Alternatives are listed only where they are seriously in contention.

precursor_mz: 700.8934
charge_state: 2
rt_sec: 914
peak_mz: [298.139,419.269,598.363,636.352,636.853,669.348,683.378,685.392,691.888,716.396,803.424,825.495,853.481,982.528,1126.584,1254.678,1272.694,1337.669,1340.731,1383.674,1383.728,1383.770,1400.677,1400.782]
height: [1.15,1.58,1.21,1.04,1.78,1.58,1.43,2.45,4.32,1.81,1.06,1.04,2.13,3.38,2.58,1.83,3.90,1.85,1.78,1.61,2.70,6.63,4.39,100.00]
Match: RLNTLSPAEGSKK
How sure: probable
Not ruled out: -
Modified residues: none | Chemical formula: C59H105N19O20 | Bond coverage: 6 of 12 | From protein: Large ribosomal subunit protein uL15 (rplO, P66072) | Location: 2-14 | Protein's organism: Escherichia coli | Observed mass: 1399.772 Da
Peak labels: 419.269: y4 | 598.363: b5 | 685.392: b6 | 691.888: p-H2O++ | 716.396: y7 | 803.424: y8 | 825.495: a8 | 853.481: b8 | 982.528: b9 | 1126.584: b11 | 1254.678: b12 | 1400.782: p

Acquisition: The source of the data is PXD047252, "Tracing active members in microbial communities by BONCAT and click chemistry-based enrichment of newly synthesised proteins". Species listed for the study: Saccharomyces cerevisiae and Escherichia coli str. K-12 substr. W3110. Experimental condition: extract: newly synthesised protein eluate (amino acid-blocked streptavidin beads). Enzyme: trypsin. What were the spectra measured on? Bruker Daltonics timsTOF series.